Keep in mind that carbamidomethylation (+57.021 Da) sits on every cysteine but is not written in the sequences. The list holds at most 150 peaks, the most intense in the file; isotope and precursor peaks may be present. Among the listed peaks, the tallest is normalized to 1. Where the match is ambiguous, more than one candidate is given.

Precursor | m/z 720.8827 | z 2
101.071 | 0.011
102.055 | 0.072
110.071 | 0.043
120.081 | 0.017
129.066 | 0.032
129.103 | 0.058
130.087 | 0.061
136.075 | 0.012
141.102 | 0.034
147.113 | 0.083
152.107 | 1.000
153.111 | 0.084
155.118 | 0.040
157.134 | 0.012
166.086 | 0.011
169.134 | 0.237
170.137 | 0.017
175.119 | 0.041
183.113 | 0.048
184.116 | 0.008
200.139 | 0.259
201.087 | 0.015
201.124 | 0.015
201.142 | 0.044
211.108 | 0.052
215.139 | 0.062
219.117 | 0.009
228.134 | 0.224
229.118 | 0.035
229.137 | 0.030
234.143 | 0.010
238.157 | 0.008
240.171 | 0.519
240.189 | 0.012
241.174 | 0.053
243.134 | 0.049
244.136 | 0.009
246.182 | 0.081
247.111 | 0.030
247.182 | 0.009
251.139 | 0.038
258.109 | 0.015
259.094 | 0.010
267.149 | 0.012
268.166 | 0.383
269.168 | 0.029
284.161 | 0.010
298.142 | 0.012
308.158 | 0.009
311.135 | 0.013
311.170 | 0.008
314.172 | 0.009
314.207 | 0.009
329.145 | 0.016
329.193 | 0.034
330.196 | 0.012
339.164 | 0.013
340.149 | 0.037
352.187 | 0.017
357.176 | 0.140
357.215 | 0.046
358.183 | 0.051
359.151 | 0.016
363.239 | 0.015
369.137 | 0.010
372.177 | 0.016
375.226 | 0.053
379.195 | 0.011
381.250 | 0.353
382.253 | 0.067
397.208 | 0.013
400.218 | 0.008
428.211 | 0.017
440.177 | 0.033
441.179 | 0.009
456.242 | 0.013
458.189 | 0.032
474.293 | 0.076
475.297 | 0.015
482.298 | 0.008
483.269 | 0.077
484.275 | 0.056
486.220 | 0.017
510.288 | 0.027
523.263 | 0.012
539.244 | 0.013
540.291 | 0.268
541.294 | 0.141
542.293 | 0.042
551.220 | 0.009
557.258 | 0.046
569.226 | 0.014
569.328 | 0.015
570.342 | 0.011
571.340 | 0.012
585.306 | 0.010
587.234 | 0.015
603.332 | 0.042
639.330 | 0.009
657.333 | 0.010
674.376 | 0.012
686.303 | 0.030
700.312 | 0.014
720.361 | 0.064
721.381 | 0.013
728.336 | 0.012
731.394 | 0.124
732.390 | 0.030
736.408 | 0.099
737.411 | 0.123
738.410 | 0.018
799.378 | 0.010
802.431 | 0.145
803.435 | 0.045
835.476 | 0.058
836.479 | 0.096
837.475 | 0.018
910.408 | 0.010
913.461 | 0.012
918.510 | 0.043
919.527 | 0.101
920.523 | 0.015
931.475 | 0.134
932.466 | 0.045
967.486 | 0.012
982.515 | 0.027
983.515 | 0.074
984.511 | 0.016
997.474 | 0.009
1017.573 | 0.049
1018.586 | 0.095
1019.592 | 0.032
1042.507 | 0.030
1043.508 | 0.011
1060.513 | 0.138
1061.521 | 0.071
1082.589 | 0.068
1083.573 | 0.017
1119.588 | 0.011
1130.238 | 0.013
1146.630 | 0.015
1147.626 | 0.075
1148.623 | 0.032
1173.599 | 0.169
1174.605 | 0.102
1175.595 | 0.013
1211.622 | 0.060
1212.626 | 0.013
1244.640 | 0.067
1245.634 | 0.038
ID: K[Crotonyl]ALEEAGAEVEVK 99%
Modified residues: crotonylation on K1
Calculated mass: 1439.7508 Da
Cleavages seen: 12 of 12
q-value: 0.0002
Source protein: Large ribosomal subunit protein bL12 (rplL, P0A7K4)
Order not fixed by the main ion series: none
Labelled peaks: [(147.11, "y_1"), (246.18, "y_2"), (375.23, "y_3"), (474.29, "y_4"), (603.33, "y_5"), (674.38, "y_6"), (731.39, "y_7"), (802.43, "y_8"), (931.48, "y_9"), (1060.51, "y_10"), (1173.60, "y_11"), (1244.64, "y_12"), (268.17, "b_2"), (381.25, "b_3"), (510.29, "b_4"), (639.33, "b_5"), (129.10, "y_1-H2O"), (130.09, "y_1-NH3"), (357.22, "y_3-H2O"), (913.46, "y_9-H2O"), (1042.51, "y_10-H2O"), (251.14, "b_2-NH3"), (363.24, "b_3-H2O"), (169.13, "a_1"), (240.17, "a_2"), (482.30, "a_4"), (258.11, "internal-EAG"), (314.17, "internal-ALE"), (329.15, "internal-EAGA"), (357.18, "internal-GAEV"), (372.18, "internal-LEE"), (102.06, "imm. E"), (170.14, "a_1 isotope"), (241.17, "a_2 isotope"), (269.17, "b_2 isotope"), (358.18, "internal-GAEV isotope"), (382.25, "b_3 isotope"), (475.30, "y_4 isotope"), (803.44, "y_8 isotope"), (1043.51, "y_10-H2O isotope"), (1061.52, "y_10 isotope"), (1174.61, "y_11 isotope"), (1245.63, "y_12 isotope")]

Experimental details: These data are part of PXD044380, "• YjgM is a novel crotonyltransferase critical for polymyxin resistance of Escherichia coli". Organism: Escherichia coli. The sample: material: whole-cell protein; genotype: wild type; extract: crotonyl-lysine peptide enrichment. Proteins were subjected to digestion with trypsin. Spectra were acquired by HCD fragmentation; the instrument was Q Exactive.